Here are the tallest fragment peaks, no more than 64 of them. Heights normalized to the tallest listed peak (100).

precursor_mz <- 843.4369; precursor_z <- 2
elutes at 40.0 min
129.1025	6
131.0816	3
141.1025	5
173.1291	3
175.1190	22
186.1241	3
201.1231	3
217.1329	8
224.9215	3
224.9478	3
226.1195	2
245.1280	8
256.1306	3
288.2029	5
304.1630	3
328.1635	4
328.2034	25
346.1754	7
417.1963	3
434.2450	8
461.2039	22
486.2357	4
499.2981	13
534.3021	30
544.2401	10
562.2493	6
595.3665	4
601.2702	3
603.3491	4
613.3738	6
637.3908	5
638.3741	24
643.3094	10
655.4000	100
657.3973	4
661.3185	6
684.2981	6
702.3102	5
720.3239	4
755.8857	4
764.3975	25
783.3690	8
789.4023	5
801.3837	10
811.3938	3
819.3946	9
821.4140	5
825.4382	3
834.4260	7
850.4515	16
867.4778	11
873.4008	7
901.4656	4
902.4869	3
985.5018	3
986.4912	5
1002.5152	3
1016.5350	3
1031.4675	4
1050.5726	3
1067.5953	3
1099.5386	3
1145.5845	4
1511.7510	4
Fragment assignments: 655.4000 [y5+] | 534.3021 [y9++] | 764.3975 [y13++] | 638.3741 [y5-NH3+] | 175.1190 [y1+] | 461.2039 [int(PFTD)] | 850.4515 [y7-NH3+] | 867.4778 [y7+] | 801.3837 [b8-H2O+] | 819.3946 [b8+] | 217.1329 [int(PF-CO)] | 434.2450 [y7++] | 245.1280 [int(PF)] | 346.1754 [int(PFT)] | 834.4260 [precursor-H2O++] | 562.2493 [int(PFTDT)] | 661.3185 [int(PFTDTV)] | 702.3102 [b7-H2O+] | 288.2029 [y2+] | 1031.4675 [b10+] | 755.8857 [y13-NH3++] | 328.1635 [int(PFT-H2O)] | 486.2357 [b5-H2O+] | 1511.7510 [b14+] | 720.3239 [b7+] | 201.1231 [int(TV)] | 256.1306 [b3+] | 1067.5953 [y9+] | 173.1291 [int(TV-CO)] | 1050.5726 [y9-NH3+] | 131.0816 [a2+] | 417.1963 [int(TDTV)]
Match: SAPFTDTVPDPNRLR
Conf.: 99%
Chemical formula: C73H116N22O24 | Precursor error: +3.5 ppm | Explained intensity: 69% | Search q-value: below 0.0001 | Measured neutral mass: 1684.859 Da

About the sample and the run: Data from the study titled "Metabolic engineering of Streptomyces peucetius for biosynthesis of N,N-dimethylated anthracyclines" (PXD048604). Biological source: Streptomyces peucetius subsp. caesius. Enzyme: trypsin. Spectra from Q Exactive HF, fragmentation method HCD.